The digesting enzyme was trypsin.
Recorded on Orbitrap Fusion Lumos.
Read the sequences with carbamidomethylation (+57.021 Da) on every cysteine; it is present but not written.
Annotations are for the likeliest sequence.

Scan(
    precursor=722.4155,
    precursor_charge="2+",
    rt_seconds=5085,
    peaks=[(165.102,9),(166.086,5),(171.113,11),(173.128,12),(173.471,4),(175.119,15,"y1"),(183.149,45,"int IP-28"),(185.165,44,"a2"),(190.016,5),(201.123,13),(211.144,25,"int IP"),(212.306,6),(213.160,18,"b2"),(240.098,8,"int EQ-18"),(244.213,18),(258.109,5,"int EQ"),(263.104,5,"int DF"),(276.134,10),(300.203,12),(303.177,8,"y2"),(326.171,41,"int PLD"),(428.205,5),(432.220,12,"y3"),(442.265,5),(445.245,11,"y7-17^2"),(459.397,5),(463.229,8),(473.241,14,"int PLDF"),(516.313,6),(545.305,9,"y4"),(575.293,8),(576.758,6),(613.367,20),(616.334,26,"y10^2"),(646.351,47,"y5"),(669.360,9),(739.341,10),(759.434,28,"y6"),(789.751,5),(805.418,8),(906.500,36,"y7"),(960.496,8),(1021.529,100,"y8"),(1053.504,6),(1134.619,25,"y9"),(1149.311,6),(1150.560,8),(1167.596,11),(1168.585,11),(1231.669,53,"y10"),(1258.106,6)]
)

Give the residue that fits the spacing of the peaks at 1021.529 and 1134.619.
Observed 113.090, residue mass 113.084, matched to leucine or isoleucine (L/I).

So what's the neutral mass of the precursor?
Computed: 1442.816 Da. Method: (m/z − 1.00728) × 2.

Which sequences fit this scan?
VIPLDFLTIEQR [almost certain, 99%]

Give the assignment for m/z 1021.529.
m/z 1021.529 is labelled y8, which refers to the last 8 residues (DFLTIEQR), charge 1+.

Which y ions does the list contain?
y1, y2, y3, y4, y5, y6, y7, y8, y9 and y10.

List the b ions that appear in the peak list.
b2.

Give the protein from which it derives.
Syntaxin binding protein, putative (EHI_093130, A0A8U0WPZ7), residues 124 to 135.